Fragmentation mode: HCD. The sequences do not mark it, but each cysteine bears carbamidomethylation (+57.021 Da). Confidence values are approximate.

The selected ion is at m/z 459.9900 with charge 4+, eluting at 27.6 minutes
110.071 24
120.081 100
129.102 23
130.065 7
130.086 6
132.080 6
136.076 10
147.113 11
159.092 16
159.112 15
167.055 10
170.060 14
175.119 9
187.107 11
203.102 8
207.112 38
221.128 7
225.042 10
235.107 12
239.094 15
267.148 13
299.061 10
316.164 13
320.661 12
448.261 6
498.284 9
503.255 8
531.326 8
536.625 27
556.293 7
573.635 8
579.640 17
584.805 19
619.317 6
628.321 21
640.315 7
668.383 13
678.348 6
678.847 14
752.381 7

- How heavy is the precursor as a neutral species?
  In daltons, 1835.931, from (m/z − 1.00728) × 4.

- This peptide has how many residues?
  Peptide length = 16 residues.

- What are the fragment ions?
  {"147.11": "y1", "531.33": "y4", "668.38": "y5", "448.26": "y7^2+", "556.29": "y9^2+", "584.81": "y10^2+", "628.32": "y11^2+", "678.85": "y12^2+", "752.38": "y13^2+", "187.11": "b2", "129.10": "y1-H2O", "130.09": "y1-NH3", "619.32": "y11-H2O^2+", "316.16": "b3-H2O", "159.11": "a2", "207.11": "int(SF-CO)", "235.11": "int(SF)", "110.07": "imm(H)", "120.08": "imm(F)"}

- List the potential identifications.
  VSFFTSGSENLHRVEK, 0.90

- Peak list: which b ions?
  b2.

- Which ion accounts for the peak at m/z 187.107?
  The ion b2 gives the peak at m/z 187.107; it corresponds to the first 2 residues (VS), charge 1+.

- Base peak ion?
  m/z 120.081 is identified as imm(F), representing the immonium ion of phenylalanine.

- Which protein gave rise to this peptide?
  2-oxoglutarate and iron-dependent oxygenase domain-containing protein 3 (OGFOD3, Q6PK18), residues 277 to 292.